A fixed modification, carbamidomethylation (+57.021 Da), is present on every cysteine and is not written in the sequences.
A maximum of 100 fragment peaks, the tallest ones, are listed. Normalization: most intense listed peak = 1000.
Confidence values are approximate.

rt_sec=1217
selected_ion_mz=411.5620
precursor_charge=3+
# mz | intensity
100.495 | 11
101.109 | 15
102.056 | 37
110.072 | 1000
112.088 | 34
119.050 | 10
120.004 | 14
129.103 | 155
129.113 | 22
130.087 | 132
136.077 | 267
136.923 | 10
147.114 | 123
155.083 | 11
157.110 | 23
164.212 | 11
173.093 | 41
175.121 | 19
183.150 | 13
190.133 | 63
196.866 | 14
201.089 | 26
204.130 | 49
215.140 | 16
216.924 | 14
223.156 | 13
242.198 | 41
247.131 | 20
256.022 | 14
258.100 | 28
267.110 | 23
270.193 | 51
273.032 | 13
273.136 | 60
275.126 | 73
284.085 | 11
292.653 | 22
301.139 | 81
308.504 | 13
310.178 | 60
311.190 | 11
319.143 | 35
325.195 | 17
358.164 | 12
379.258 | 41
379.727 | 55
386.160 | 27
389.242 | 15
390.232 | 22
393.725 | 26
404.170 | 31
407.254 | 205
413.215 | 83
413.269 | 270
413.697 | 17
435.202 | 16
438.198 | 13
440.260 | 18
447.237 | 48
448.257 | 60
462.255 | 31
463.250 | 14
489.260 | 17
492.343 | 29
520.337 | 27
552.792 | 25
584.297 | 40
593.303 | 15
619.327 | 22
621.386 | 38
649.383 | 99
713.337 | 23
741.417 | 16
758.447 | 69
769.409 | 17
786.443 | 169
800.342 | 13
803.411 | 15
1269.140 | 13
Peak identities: 110.07: immonium H | 136.08: immonium Y | 407.25: b3 | 786.44: b6 | 129.10: y1-H2O | 130.09: y1-NH3 | 147.11: y1 | 649.38: b5 | 275.13: internal-HH | 758.45: a6 | 310.18: y2 | 270.19: b2 | 204.13: b3 2+ | 447.24: y3 | 242.20: a2 | 379.26: a3 | 584.30: y4 | 621.39: a5 | 102.06: immonium E | 112.09: immonium R-NH3 | 404.17: internal-EHH | 462.26: b7 2+ | 492.34: a4 | 520.34: b4 | 386.16: internal-EHH-H2O | 393.73: b6 2+ | 713.34: y5 | 267.11: internal-EH | 292.65: y4 2+ | 390.23: b3-NH3 | 129.11: a1 | 247.13: internal-HH-CO | 325.20: b5 2+ | 769.41: b6-NH3 | 101.11: immonium K | 389.24: b3-H2O
Sequences that fit: {"RLHLEHHYK": "near certain"}
Formula: C56H85N19O13
Calculated monoisotopic mass: 1231.6574 Da
Bonds covered: 7 of 8
Observed mass: 1231.664 Da
Stretches of unproven order: R1-L2

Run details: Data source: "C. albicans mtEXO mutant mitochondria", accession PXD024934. In terms of species, the sample is from Candida albicans. Sample details: material: isolated mitochondria; extract: FASP trypsin digest. The digestion used trypsin. Instrument: LTQ Orbitrap Elite; fragmentation: HCD.